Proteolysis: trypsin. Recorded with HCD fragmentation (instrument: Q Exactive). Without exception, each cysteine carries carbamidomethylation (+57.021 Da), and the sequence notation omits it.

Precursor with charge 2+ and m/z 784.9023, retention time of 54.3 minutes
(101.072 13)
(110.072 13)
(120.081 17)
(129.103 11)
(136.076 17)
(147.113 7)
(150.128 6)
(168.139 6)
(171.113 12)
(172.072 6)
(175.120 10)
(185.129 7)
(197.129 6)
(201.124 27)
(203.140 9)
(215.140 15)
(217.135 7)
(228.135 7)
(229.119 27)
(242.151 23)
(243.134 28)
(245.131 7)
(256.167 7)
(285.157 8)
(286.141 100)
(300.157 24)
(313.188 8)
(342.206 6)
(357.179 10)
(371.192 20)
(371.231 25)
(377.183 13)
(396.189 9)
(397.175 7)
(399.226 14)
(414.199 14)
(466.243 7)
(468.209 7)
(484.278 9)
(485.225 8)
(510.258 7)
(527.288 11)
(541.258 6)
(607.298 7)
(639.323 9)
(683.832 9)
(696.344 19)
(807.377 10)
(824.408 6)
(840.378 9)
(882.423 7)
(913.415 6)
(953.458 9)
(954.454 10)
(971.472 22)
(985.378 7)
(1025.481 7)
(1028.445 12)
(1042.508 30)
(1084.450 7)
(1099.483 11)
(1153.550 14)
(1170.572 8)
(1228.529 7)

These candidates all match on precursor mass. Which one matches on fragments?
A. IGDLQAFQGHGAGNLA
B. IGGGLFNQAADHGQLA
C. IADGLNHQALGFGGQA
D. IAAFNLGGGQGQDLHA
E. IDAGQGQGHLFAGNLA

IGDLQAFQGHGAGNLA, choice A. Per candidate, the matched b and y ions number 12 for A, 5 for B, 3 for C, 3 for D and 5 for E.

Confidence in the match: 0.99
Peak assignments: 286.141 b3, 1042.508 y11, 229.119 internal DL, 201.124 internal DL-CO, 371.231 a4, 300.157 y3-NH3, 242.151 internal LQ, 971.472 y10, 696.344 y8, 120.081 imm. F, 399.226 b4, 1153.550 y12-NH3, 414.199 internal GDLQ, 110.072 imm. H, 101.072 imm. Q, 171.113 b2, 527.288 b5, 357.179 y4-NH3, 807.377 y9-NH3, 954.454 y10-NH3, 639.323 y7, 203.140 y2, 683.832 b14++, 285.157 internal GNL, 313.188 internal LQA, 1170.572 y12, 1025.481 y11-NH3, 510.258 b5-NH3, 228.135 internal NL, 185.129 y2-H2O, 824.408 y9, 172.072 internal GN